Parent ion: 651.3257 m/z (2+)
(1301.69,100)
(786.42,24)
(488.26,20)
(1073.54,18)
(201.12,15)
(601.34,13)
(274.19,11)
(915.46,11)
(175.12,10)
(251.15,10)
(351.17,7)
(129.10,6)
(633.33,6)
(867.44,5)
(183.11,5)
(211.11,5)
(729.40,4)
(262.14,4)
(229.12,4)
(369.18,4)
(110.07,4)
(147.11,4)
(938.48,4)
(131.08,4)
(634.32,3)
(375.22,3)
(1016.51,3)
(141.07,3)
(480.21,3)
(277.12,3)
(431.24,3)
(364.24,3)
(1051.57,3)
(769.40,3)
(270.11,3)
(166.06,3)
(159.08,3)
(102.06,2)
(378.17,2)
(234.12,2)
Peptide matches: {"EVGTEGQLGGQAR": "99%"}
Elemental formula: C52H88N18O21
Protein: histidine kinase (rcsC, A0ABY3YXY5)
Protein positions: 833-845
Protein's organism: Streptomyces rimosus
Peak identities: a1 = 102.06, int(GT-CO) = 131.08, int(GT-H2O) = 141.07, int(GT) = 159.08, y1 = 175.12, a2 = 201.12, b2-H2O = 211.11, b2 = 229.12, b4-H2O = 369.18, y4 = 431.24, y5 = 488.26, y6 = 601.34, y7 = 729.40, y8-NH3 = 769.40, y8 = 786.42, y9 = 915.46, y10 = 1016.51, y11 = 1073.54

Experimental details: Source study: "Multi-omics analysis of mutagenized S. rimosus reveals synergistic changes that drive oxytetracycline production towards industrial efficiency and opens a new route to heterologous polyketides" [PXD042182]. Sample: Streptomyces rimosus subsp. rimosus. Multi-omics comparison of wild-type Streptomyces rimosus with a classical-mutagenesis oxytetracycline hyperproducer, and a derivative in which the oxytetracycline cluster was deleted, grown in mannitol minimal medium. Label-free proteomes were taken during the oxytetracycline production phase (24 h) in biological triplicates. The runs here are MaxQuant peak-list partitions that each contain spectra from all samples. The sample: material: cells. Digestion enzyme: trypsin. Recorded on Q Exactive HF. These are deconvoluted peaks, so an ion of higher charge, the precursor included, can appear at its 1+ m/z.